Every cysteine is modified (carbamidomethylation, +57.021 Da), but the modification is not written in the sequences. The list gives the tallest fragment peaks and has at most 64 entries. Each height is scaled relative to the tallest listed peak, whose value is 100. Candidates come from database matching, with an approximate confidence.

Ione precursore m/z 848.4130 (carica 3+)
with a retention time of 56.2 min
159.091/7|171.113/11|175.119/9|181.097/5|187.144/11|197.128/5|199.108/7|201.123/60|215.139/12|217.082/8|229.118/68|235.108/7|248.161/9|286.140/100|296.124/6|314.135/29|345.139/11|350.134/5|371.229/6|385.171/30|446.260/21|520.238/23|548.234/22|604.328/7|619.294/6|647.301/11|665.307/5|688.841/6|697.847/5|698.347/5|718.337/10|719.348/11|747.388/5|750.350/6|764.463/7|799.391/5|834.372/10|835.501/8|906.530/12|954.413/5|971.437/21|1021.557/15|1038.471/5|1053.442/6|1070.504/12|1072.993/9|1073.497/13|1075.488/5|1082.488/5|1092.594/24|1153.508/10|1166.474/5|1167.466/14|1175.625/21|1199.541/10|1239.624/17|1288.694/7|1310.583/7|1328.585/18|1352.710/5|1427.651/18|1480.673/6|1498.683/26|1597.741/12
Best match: DLGLPTDAYVAVEEVHDDGTPTTK
Confidence: 99%
Elemental formula: C110H171N27O42
Share of listed intensity explained: 66%
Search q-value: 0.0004
Assignments:
159.091/7 [?]|171.113/11 [internal LG]|175.119/9 [?]|181.097/5 [internal PT-H2O]|187.144/11 [?]|197.128/5 [?]|199.108/7 [internal PT]|201.123/60 [a2]|215.139/12 [?]|217.082/8 [internal TD]|229.118/68 [b2]|235.108/7 [internal AY]|248.161/9 [y2]|286.140/100 [b3]|296.124/6 [internal PTD-H2O]|314.135/29 [internal PTD]|345.139/11 [?]|350.134/5 [internal DAY]|371.229/6 [?]|385.171/30 [internal PTDA]|446.260/21 [y4]|520.238/23 [?]|548.234/22 [internal PTDAY]|604.328/7 [y6]|619.294/6 [?]|647.301/11 [internal PTDAYV]|665.307/5 [?]|688.841/6 [?]|697.847/5 [?]|698.347/5 [?]|718.337/10 [?]|719.348/11 [y7]|747.388/5 [?]|750.350/6 [?]|764.463/7 [?]|799.391/5 [y15²⁺]|834.372/10 [y8]|835.501/8 [?]|906.530/12 [?]|954.413/5 [y9-NH3]|971.437/21 [y9]|1021.557/15 [?]|1038.471/5 [?]|1053.442/6 [?]|1070.504/12 [y10]|1072.993/9 [y20²⁺]|1073.497/13 [y20²⁺ M+1]|1075.488/5 [?]|1082.488/5 [?]|1092.594/24 [?]|1153.508/10 [?]|1166.474/5 [?]|1167.466/14 [?]|1175.625/21 [?]|1199.541/10 [y11]|1239.624/17 [?]|1288.694/7 [?]|1310.583/7 [y12-H2O]|1328.585/18 [y12]|1352.710/5 [?]|1427.651/18 [y13]|1480.673/6 [y14-H2O]|1498.683/26 [y14]|1597.741/12 [y15]

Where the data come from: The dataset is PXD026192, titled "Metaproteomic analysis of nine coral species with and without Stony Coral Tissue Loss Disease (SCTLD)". Metaproteomic survey of the coral holobiont in nine reef-building coral species sampled as apparently healthy colonies or colonies with Stony Coral Tissue Loss Disease (SCTLD), to find molecular traits of disease progression shared across species. The runs here cover six species. Recorded for this sample: organism: Dichocoenia stokesii; material: coral nubbin (tissue with skeleton). The protein sample was treated with trypsin for digestion. Spectra were acquired on Orbitrap Fusion Lumos.